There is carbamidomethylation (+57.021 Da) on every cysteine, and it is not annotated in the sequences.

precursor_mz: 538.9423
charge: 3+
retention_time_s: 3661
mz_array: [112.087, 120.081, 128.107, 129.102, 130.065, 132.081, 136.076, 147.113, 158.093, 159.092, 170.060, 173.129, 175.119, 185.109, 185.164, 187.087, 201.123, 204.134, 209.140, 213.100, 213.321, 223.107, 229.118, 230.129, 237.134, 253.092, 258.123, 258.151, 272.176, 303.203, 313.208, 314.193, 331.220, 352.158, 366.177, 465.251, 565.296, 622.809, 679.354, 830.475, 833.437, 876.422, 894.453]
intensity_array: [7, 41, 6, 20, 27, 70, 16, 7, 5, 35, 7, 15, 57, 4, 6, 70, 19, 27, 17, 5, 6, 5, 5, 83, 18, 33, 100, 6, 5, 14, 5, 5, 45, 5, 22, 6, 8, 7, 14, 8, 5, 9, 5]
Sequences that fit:
* AWLDHVTAAFGDRR 90%
PTMs: none | Calculated mass: 1613.8063 Da | Error: -0.7 ppm | Matched intensity: 62% | Bonds covered: 6 of 13 | Stretches of unproven order: A1-W2, H5-A8, A9-D12
Labelled peaks: 175.12 = y1 | 331.22 = y2 | 565.30 = y10²⁺ | 622.81 = y11²⁺ | 679.35 = y12²⁺ | 258.12 = b2 | 894.45 = b8 | 158.09 = y1-NH3 | 313.21 = y2-H2O | 314.19 = y2-NH3 | 230.13 = a2 | 173.13 = int VT-CO | 201.12 = int VT | 209.14 = int HV-CO | 229.12 = int LD | 237.13 = int HV | 253.09 = int DH | 366.18 = int LDH | 112.09 = Imm-R-NH3 | 120.08 = Imm-F | 159.09 = Imm-W

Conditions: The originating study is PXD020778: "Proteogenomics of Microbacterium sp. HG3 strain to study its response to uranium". Sample species: Microbacterium sp. Conditions of this sample: strain: HG3. For digestion, trypsin was used. Measured on Q Exactive HF.